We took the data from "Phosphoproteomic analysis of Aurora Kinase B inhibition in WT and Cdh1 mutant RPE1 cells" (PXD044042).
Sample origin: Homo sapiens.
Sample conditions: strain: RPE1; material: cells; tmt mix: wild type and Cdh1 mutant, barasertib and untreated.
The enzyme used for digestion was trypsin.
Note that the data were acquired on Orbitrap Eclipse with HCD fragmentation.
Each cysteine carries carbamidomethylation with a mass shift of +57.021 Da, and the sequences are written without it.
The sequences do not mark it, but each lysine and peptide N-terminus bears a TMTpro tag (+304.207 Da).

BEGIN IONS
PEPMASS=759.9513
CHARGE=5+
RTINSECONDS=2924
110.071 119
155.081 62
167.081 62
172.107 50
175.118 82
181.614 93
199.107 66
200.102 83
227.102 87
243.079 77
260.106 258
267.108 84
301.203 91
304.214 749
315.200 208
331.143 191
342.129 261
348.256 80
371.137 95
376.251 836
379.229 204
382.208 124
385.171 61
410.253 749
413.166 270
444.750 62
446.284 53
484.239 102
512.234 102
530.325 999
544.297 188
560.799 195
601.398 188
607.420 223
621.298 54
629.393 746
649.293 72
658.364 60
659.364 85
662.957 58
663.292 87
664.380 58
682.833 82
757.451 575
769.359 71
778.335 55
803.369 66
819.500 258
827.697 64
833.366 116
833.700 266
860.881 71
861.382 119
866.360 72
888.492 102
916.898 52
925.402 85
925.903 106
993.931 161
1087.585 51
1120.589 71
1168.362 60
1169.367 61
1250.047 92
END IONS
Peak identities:
mz,ion
175.118,y1 +R
607.420,y2 +K
304.214,y2^2
819.500,y4 +PD
410.253,y4^2
1120.589,y7 +GED
560.799,y7^2
682.833,y9^2 +ED
376.251,b1 +A
530.325,b3 +PG
629.393,b4 +V
757.451,b5 +Q
888.492,b6 +M
1087.585,b8 +QA
803.369,y12-98^2
860.881,y13-98^2
925.402,y14-98^2
993.931,y15-98^2
348.256,a1
601.398,a4
155.081,internal PG
172.107,internal QA-28
199.107,internal PE-28
200.102,internal QA
227.102,internal PE
260.106,internal QM
267.108,internal HE
331.143,internal MQA
342.129,internal PED
382.208,internal PGVQ
413.166,internal PEDA
512.234,internal PEDAV
649.293,internal PEDAVH
110.071,H immonium
861.382,y13-98^2 13C
925.903,y14-98^2 13C
Proposed peptide: APGVQMQAIPEDAVHEDS[Phospho]GDEDGEDPDKR [0.99]
PTMs: phosphorylation on S18
Formula: C142[13C]14H246N39[15N]4O62PS
Monoisotopic mass: 3794.7228 Da
Precursor error: -0.7 ppm
Intensity explained: 76%
Bond coverage: 11 of 28
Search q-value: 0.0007
Source protein: Histone deacetylase 2 (HDAC2, Q92769)
Precursor neutral mass: 3794.720 Da